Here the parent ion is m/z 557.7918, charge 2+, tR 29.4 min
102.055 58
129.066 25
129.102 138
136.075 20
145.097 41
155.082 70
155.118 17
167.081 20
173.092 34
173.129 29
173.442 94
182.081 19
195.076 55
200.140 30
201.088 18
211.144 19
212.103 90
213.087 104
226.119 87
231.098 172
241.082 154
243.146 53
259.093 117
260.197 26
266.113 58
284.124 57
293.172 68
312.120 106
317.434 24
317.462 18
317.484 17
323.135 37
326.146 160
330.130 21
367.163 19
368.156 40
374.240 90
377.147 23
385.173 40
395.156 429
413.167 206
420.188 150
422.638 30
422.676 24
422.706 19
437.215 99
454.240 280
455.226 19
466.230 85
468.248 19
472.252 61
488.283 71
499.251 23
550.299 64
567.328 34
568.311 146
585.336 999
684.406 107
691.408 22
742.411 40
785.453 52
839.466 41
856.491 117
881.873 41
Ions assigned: y2 +KI (260.197), y3 +N (374.240), y4 +N (488.283), y5 +P (585.336), y5++ (293.172), y6 +V (684.406), y7 +T (785.453), y8 +A (856.491), b2 +EE (259.093), b3 +A (330.130), y5-NH3 (568.311), y8-NH3 (839.466), b2-H2O (241.082), b3-H2O (312.120), b4-H2O (413.167), a1 (102.055), a2 (231.098), internal AT-CO (145.097), internal AT-H2O (155.082), internal AT (173.092), internal EA (201.088), internal PN (212.103), internal NK (243.146), internal PNN (326.146), internal PNNK (454.240)
First choice: EEATVPNNKI, probability 99%
PTMs: none; Formula: C47H79N13O18; Calculated mass: 1113.5666 Da; Precursor error: +2.2 ppm; From protein: L-lactate dehydrogenase B chain (LDHB, P07195); Precursor neutral mass: 1113.569 Da

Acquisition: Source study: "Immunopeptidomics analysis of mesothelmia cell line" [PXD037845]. Taxon: Homo sapiens. Digestion enzyme: none used. Recorded on Orbitrap Fusion.